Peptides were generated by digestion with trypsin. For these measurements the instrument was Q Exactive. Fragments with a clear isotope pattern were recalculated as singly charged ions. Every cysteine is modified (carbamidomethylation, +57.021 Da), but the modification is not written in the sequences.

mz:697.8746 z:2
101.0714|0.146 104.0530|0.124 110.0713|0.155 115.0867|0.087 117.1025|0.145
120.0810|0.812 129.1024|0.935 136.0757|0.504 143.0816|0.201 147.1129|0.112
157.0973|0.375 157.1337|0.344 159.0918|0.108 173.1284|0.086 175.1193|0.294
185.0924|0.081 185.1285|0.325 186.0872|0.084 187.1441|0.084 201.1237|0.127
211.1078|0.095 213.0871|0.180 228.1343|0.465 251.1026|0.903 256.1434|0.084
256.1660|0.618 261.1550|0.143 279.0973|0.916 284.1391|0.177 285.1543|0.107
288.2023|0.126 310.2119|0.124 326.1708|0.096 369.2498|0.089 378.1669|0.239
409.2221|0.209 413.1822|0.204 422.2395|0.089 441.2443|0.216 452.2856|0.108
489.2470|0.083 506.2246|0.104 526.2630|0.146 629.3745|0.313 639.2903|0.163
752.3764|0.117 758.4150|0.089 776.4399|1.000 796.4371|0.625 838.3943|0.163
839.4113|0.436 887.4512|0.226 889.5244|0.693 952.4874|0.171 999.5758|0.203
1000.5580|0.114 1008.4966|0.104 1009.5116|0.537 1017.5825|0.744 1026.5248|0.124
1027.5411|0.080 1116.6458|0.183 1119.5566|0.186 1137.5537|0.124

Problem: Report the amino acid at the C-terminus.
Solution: R, that is, arginine.

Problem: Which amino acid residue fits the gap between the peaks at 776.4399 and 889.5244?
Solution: gap=113.0845; residue=leucine or isoleucine (L/I); residue mass=113.0841

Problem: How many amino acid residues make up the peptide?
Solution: A total of 11 residues.

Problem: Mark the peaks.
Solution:
175.12 y1 +R
288.20 y2 +L
629.37 y5 +NNI
776.44 y6 +F
889.52 y7 +I
1017.58 y8 +Q
1116.65 y9 +V
279.10 b2 +DY
378.17 b3 +V
506.22 b4 +Q
1000.56 y8-NH3
251.10 a2
228.13 internal VQ
489.25 internal IFNN
101.07 imm. Q
120.08 imm. F
136.08 imm. Y

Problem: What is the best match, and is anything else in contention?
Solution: DYVQIFNNILR 99%

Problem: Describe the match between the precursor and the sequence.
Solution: The error is -0.5 ppm, given a calculated m/z of 697.8750.

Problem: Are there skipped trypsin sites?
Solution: No, none.

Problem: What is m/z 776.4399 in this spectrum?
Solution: m/z 776.4399 is y6: the last 6 residues (FNNILR), charge 1+.

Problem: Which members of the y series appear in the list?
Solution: y1, y2, y5, y6, y7, y8 and y9.